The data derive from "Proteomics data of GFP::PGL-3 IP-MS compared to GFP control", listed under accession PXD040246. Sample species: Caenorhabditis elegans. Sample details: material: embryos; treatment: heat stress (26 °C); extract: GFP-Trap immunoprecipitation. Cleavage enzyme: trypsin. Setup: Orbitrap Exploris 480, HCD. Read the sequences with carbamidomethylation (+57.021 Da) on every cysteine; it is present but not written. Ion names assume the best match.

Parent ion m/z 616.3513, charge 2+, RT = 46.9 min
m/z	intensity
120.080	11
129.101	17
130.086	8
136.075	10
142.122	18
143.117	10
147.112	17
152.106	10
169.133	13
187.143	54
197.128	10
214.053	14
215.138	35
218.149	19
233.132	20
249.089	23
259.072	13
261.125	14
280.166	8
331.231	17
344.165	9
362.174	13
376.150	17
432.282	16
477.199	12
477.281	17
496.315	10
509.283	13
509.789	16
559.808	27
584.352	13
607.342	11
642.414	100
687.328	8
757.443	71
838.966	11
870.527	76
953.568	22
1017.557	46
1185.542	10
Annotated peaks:
mz,ion
147.112,y1+ +K
218.149,y2+ +A
331.231,y3+ +L
432.282,y4+ +T
642.414,y6+ +PL
757.443,y7+ +D
870.527,y8+ +L
1017.557,y9+ +M(+15.99)
509.283,y9++
559.808,y10++ +T
215.138,b2+ +LT
362.174,b3+ +M(+15.99)
687.328,b6+ +LDP
129.101,y1-H2O+
130.086,y1-NH3+
953.568,y9-CH4SO+
477.281,y9-CH4SO++
197.128,b2-H2O+
344.165,b3-H2O+
187.143,a2+
584.352,p-CH4SO++
607.342,p-H2O++
233.132,int M(+15.99)L-CO
249.089,int TM(+15.99)
261.125,int M(+15.99)L
376.150,int M(+15.99)LD
477.199,int TM(+15.99)LD
509.789,y9++ isotope
Best hit: LTM(+15.99)LDPLTLAK
How sure: firm
Runners-up: none in contention
PTMs: oxidation on M3; Share of listed intensity explained: 84%; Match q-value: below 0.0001; Protein's organism: Caenorhabditis elegans; Measured neutral mass: 1230.688 Da; Residues the ladder does not order: none